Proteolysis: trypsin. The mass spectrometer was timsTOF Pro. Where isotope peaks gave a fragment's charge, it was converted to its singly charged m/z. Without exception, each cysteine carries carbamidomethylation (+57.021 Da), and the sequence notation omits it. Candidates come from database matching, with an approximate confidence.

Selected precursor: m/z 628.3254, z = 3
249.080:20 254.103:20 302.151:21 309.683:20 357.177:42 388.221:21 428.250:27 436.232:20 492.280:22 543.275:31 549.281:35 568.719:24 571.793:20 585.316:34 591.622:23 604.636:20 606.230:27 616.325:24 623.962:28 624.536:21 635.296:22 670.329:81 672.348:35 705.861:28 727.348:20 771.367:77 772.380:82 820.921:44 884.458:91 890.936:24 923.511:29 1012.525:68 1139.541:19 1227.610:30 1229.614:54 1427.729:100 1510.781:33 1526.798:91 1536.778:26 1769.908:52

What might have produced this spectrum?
{"LENVSLSQQLTETQHR": "near certain"}

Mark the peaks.
670.329 is y(5) | 771.367 is y(6) | 884.458 is y(7) | 1012.525 is y(8) | 1227.610 is y(10) | 1427.729 is y(12) | 1526.798 is y(13) | 820.921 is y(14)²⁺ | 1769.908 is y(15) | 357.177 is b(3) | 543.275 is b(5) | 705.861 is y(12)-NH3²⁺

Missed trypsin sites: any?
No.

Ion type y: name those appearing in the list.
y5, y6, y7, y8, y10, y12, y13, y14 and y15.

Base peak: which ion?
The m/z 1427.729 peak is y(12), meaning the last 12 residues (SLSQQLTETQHR), charge 1+.

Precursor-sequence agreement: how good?
Taking 628.3254 as the calculated m/z, the error equals 0.0 ppm.